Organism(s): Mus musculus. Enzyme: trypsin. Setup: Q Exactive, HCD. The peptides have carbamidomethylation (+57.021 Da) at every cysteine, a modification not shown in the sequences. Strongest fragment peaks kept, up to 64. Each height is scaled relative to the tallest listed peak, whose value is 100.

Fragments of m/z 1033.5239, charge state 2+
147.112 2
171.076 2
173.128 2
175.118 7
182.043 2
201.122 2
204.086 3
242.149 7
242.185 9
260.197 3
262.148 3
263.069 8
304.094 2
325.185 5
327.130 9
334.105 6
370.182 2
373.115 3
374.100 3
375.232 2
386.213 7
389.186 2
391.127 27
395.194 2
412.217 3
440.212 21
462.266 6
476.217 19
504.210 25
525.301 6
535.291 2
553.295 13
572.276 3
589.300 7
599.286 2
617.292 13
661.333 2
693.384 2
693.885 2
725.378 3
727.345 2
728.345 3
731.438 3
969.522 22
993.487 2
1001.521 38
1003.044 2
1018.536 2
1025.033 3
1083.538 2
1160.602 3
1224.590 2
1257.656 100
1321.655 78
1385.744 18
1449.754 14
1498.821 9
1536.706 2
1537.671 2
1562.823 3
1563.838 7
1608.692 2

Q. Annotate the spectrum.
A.
175.118	y(1)
375.232	y(3)
462.266	y(4)
1224.590	y(11)
1321.655	y(12)
661.333	y(12) 2+
1449.754	y(13)
725.378	y(13) 2+
1562.823	y(14)
263.069	b(2)
334.105	b(3)
391.127	b(4)
504.210	b(5)
617.292	b(6)
1018.536	y(9)-CH4SO
1160.602	y(11)-CH4SO
1257.656	y(12)-CH4SO
1385.744	y(13)-CH4SO
693.384	y(13)-CH4SO 2+
327.130	b(4)-CH4SO
373.115	b(4)-H2O
440.212	b(5)-CH4SO
553.295	b(6)-CH4SO
599.286	b(6)-H2O
476.217	a(5)
589.300	a(6)
1001.521	parent-CH4SO 2+
242.149	AGL internal
389.186	M[Oxidation]AGL internal
693.885	y(13)-CH4SO 2+ M+1

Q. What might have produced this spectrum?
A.
- DM[Oxidation]AGLLKPAACTM[Oxidation]LVSSLR (prob. 0.99)

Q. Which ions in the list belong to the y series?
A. y1, y3, y4, y11, y12, y13 and y14.

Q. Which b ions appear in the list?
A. b2, b3, b4, b5 and b6.

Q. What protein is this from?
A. Pyruvate carboxylase, mitochondrial (Pc, Q05920), residues 742 to 760; number of other genes with the same peptide: 1.

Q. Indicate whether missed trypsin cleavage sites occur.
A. None present.